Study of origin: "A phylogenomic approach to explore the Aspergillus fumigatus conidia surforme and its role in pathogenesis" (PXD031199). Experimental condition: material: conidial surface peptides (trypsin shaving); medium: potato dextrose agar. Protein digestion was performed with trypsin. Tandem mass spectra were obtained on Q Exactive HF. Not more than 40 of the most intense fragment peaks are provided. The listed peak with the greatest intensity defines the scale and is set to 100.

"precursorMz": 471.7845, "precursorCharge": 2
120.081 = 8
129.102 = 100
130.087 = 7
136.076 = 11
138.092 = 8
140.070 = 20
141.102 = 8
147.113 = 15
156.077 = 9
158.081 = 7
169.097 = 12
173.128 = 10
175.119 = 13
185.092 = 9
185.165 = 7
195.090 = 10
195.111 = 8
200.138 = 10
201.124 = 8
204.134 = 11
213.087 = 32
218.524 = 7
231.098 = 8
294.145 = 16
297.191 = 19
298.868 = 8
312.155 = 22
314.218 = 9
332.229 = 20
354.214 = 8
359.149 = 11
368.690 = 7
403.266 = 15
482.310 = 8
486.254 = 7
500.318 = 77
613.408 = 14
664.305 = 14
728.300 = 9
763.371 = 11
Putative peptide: ETVIPAKGK (prob. 99%)
PTMs: none
Elemental formula: C42H75N11O13
Calculated mass: 941.5546 Da
Cleavages seen: 7 of 8
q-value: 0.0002
Precursor neutral mass: 941.554 Da
Ion assignments:
- 129.102: y1-H2O
- 500.318: y5
- 213.087: b2-H2O
- 312.155: b3-H2O
- 332.229: y3
- 297.191: int PAK
- 147.113: y1
- 403.266: y4
- 613.408: y6
- 204.134: y2
- 314.218: y3-H2O
- 354.214: int PAKG
- 231.098: b2
- 130.087: y1-NH3